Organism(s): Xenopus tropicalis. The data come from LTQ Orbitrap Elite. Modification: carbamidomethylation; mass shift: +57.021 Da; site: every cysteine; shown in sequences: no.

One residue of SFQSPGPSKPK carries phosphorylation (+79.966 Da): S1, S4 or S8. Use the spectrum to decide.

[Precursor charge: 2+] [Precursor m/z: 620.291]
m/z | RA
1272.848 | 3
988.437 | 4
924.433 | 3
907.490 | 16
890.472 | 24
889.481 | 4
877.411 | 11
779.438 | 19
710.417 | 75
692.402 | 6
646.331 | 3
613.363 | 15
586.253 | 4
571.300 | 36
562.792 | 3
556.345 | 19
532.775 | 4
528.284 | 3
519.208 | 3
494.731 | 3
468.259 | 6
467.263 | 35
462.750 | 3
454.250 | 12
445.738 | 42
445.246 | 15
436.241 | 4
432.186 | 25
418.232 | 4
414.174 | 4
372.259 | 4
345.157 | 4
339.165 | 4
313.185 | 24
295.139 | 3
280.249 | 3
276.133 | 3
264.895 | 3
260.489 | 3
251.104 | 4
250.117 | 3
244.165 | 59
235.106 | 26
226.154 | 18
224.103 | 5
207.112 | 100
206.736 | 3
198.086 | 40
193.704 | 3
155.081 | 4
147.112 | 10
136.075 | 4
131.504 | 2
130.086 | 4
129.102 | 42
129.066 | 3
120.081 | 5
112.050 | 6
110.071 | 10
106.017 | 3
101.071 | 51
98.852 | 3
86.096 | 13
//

The peptide is SFQS(ph)PGPSKPK; the site is S4. b2 at 235.106 and y8 at 877.411 can be matched with the modification on S4, but not with it on S1. Looking at y5 at 556.345, y6 at 613.363 and y7 at 710.417, the match is with S4, not with S8.

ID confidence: confident
Peak assignments:
101.071 → immonium Q
120.081 → immonium F
129.102 → y1-H2O
130.086 → y1-NH3
147.112 → y1
155.081 → PG internal
207.112 → a2
226.154 → y2-H2O
235.106 → b2
244.165 → y2
276.133 → FQ internal
313.185 → PSK internal
339.165 → PGPS internal
345.157 → b3-H2O
372.259 → y3
432.186 → b4-H3PO4
454.250 → y9-H3PO4²⁺
467.263 → PGPSK internal
468.259 → PGPSK internal isotope
494.731 → y9-NH3²⁺
556.345 → y5
571.300 → precursor-H3PO4²⁺
613.363 → y6
692.402 → y7-H2O
710.417 → y7
779.438 → y8-H3PO4
877.411 → y8
907.490 → y9-H3PO4
988.437 → y9-NH3